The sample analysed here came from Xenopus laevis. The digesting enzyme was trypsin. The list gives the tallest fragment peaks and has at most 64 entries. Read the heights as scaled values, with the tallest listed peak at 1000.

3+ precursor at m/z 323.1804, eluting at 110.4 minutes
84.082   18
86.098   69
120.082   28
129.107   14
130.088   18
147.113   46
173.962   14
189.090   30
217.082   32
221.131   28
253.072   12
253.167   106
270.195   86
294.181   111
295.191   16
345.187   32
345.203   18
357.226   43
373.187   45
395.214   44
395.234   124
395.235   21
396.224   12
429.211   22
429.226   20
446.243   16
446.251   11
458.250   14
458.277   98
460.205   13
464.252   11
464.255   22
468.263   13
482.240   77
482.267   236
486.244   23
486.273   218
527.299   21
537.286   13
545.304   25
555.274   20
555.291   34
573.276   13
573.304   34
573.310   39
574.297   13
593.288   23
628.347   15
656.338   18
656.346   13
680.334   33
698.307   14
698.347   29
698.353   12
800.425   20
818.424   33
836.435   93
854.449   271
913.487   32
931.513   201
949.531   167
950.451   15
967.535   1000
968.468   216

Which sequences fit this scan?
IRSESTFK - secure

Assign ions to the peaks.
84.082 = Imm-K-NH3 | 86.098 = Imm-L/I | 120.082 = Imm-F | 129.107 = y1-H2O+ | 130.088 = y1-NH3+ | 147.113 = y1+ | 253.167 = b2-NH3+ | 270.195 = b2+ | 294.181 = y2+ | 357.226 = b3+ | 373.187 = int. RSE | 395.234 = y3+ | 458.277 = a4+ | 464.252 = y4-H2O+ | 468.263 = b4-H2O+ | 482.267 = y4+ | 486.273 = b4+ | 545.304 = a5+ | 555.291 = b5-H2O+ | 573.304 = b5+ | 593.288 = y5-H2O+ | 656.338 = b6-H2O+ | 680.334 = y6-H2O+ | 698.347 = y6+ | 836.435 = y7-H2O+ | 854.449 = y7+ | 967.535 = prec+

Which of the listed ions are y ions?
y1, y2, y3, y4, y6 and y7.

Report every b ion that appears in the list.
b2, b3, b4 and b5.

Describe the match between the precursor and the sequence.
Using the theoretical m/z of 323.1784, one obtains an error of +6.1 ppm.